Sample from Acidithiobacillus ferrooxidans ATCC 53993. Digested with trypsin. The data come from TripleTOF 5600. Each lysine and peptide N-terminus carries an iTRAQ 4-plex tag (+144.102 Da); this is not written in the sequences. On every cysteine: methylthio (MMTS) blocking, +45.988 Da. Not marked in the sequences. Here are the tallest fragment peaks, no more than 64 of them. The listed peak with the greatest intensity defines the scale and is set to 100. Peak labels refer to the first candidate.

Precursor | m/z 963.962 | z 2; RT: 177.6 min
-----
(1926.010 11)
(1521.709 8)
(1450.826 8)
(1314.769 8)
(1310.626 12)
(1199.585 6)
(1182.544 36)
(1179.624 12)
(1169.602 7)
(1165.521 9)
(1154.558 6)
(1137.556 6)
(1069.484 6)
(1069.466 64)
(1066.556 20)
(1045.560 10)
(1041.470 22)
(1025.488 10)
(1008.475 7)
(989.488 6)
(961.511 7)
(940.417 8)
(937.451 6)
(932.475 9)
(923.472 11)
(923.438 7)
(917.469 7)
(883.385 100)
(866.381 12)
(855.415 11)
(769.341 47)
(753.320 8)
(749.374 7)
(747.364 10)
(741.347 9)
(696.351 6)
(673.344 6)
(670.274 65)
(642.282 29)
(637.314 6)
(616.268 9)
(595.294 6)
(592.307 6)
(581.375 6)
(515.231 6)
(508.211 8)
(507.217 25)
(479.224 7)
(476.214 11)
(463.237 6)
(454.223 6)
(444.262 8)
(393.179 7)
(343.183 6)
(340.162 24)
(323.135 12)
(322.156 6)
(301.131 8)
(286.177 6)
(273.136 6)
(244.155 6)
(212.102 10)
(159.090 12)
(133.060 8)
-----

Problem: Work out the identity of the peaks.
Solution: 133.060 y1 +N, 393.179 b2 +VC, 507.217 b3 +N, 670.274 b4 +Y, 769.341 b5 +V, 883.385 b6 +N, 1069.466 b7 +W, 1182.544 b8 +I, 1310.626 b9 +Q, 866.381 b6-17, 1165.521 b8-17, 1521.709 b11-18, 479.224 a3, 642.282 a4, 741.347 a5, 1041.470 a7, 1154.558 a8, 286.177 internal TIA, 159.090 imm. W

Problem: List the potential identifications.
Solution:
  VCNYVNWIQQTIAAN - secure

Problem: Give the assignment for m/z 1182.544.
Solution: The identity of the m/z 1182.544 peak is b8: the first 8 residues (VCNYVNWI), charge 1+.